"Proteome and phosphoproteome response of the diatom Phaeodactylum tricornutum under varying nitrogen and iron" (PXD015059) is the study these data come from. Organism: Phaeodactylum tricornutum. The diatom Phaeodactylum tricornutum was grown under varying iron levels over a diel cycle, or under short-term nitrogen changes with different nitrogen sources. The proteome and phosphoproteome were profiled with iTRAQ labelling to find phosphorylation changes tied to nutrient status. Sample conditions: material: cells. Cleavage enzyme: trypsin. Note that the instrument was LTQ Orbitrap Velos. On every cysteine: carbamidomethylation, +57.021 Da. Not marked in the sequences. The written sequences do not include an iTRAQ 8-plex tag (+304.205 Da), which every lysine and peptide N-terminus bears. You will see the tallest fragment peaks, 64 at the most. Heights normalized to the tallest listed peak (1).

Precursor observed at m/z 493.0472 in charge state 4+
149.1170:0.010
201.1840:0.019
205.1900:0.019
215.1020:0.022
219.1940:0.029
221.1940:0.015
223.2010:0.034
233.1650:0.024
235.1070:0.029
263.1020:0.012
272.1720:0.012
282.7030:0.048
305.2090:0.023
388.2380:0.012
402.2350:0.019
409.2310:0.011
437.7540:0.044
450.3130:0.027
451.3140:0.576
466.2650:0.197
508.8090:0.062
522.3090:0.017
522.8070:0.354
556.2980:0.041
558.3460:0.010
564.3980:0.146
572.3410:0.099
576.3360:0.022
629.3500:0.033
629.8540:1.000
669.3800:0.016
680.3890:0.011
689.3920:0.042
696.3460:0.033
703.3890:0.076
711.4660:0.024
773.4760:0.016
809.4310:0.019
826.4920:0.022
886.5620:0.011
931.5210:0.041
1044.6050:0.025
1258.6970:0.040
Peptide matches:
1. RDNIAGLVDFLK, probability 99%
PTMs: only the fixed ones; Mass error: -1.1 ppm; Intensity explained: 84%; Cleavages seen: 9 of 11; Protein: Photosystem II extrinsic protein V (psbV, A0T0C6); Residues: 92-103; Measured neutral mass: 1968.160 Da
Annotation:
b9 2+	629.8540
y1	451.3140
b7 2+	522.8070
b6 2+	466.2650
y2	564.3980
b8 2+	572.3410
b10 2+	703.3890
y2 2+	282.7030
b5 2+	437.7540
b6	931.5210
b9	1258.6970
int. DF-CO	235.1070
b7	1044.6050
y3	711.4660
intact tag	305.2090
b2	576.3360
y4	826.4920
int. VD	215.1020
b4 2+	402.2350
int. DF	263.1020